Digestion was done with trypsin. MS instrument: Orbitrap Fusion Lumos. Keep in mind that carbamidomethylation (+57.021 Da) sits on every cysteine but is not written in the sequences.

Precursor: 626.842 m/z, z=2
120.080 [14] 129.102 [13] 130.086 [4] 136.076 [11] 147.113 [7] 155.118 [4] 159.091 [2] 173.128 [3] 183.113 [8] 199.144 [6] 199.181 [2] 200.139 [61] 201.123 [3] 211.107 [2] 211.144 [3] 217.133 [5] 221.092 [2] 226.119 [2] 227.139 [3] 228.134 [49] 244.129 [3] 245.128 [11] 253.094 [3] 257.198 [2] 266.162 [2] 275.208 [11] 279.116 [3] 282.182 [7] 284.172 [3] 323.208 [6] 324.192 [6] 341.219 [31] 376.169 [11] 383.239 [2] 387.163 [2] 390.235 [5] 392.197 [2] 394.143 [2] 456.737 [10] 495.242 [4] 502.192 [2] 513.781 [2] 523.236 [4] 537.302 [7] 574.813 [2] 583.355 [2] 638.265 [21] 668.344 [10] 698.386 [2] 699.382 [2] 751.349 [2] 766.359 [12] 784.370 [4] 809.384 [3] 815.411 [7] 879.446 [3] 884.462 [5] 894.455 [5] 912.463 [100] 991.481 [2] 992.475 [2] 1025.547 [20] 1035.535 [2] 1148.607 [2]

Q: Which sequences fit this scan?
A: NLLPFMFDKK (firm)

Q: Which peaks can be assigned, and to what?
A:
120.08,Imm-F
129.10,y1-H2O
130.09,y1-NH3
147.11,y1
200.14,a2
211.11,b2-NH3
211.14,internal-LP
217.13,internal-PF-CO
228.13,b2
244.13,internal-DK
245.13,internal-PF
257.20,y2-H2O
275.21,y2
279.12,internal-FM
323.21,b3-H2O
324.19,b3-NH3
341.22,b3
376.17,internal-PFM
390.24,y3
394.14,internal-MFD
456.74,y7²⁺
523.24,internal-PFMF
537.30,y4
638.27,internal-PFMFD
668.34,y5
766.36,internal-PFMFDK
815.41,y6
894.46,y7-H2O
912.46,y7
1025.55,y8
Probably mixed in: YGFWDSLVHK, charge 2, m/z 626.31; its peaks: b2 221.09, y2 284.17, y3 383.24, y5 583.36, y6 698.39, y7 884.46